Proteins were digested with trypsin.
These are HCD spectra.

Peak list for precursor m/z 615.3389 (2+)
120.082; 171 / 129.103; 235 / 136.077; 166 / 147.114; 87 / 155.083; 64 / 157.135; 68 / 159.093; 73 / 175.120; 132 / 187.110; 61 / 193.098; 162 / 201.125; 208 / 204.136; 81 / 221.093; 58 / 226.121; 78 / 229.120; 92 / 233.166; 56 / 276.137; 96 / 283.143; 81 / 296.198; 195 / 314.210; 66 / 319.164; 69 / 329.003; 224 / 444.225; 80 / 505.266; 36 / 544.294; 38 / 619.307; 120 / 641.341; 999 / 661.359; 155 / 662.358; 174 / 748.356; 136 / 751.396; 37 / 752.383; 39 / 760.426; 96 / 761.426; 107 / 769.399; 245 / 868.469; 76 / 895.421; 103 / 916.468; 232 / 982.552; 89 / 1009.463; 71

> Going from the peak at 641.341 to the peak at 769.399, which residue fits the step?
The spacing of 128.058 matches glutamine (Q), whose residue mass is 128.059.

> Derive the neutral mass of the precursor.
1228.663 Da, found by subtracting 1.00728 from the m/z and multiplying the difference by 2.

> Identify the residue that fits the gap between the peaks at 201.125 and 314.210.
With a residue mass of 113.084, leucine or isoleucine (L/I) matches the gap of 113.085.

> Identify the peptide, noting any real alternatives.
LSLFQPGQSPR
Reliability: 99%
Not ruled out: none

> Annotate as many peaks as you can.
{"641.341": "y6", "769.399": "y7", "916.468": "y8", "201.125": "b2", "296.198": "b3-H2O", "120.082": "F immonium", "175.120": "y1", "276.137": "int FQ", "283.143": "int QPG", "226.121": "int QP", "314.210": "b3", "155.083": "int PG", "751.396": "y7-H2O"}

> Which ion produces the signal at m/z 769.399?
The m/z 769.399 peak is y7, meaning the last 7 residues (QPGQSPR), charge 1+.

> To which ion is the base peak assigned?
The annotation at m/z 641.341 is y6, which stands for the last 6 residues (PGQSPR), charge 1+.

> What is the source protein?
Contactin-associated protein-like 3 (CNTNAP3, Q9BZ76), residues 430 to 440.

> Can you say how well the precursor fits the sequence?
Expected m/z 615.3355; deviation +5.5 ppm.